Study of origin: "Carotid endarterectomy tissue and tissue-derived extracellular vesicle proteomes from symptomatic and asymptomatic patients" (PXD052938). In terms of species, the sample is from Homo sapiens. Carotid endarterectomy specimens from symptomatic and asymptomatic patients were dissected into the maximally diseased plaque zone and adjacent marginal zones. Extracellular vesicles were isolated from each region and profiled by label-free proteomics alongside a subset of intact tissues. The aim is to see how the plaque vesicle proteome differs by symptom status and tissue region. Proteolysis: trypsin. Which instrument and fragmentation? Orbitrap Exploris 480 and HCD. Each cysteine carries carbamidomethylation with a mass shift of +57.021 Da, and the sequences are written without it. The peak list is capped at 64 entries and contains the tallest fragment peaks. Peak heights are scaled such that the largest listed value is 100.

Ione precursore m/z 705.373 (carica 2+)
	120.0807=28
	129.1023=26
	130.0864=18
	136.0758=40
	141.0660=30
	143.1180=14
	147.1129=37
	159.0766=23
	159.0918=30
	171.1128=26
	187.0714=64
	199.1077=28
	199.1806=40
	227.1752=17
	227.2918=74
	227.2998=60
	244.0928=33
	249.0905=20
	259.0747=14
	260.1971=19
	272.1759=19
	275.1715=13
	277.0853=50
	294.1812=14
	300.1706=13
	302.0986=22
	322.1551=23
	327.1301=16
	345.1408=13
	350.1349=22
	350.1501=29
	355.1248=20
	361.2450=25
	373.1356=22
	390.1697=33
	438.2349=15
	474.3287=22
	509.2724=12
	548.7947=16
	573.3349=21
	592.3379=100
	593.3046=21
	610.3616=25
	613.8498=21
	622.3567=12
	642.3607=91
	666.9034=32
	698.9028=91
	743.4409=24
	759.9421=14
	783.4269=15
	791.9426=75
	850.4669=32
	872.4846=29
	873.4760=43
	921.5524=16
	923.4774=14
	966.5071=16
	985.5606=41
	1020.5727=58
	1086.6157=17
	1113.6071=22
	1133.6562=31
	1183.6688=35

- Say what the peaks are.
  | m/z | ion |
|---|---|
| 147.11 | y1 |
| 275.17 | y3 |
| 438.23 | y4 |
| 509.27 | y5 |
| 622.36 | y6 |
| 850.47 | y8 |
| 1020.57 | y10 |
| 1133.66 | y11 |
| 277.09 | b2 |
| 390.17 | b3 |
| 129.10 | y1-H2O |
| 130.09 | y1-NH3 |
| 259.07 | b2-H2O |
| 249.09 | a2 |
| 136.08 | imm(Y) |

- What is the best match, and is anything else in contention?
  M[+15.9949]ELGIDLLAYGAK, 0.99
Likely co-fragmented peptide: ILPTLEAVAALGNK (2+), giving b2 227.18, y6 573.33, y8 743.44, y9 872.48, y11 1086.62, y12 1183.67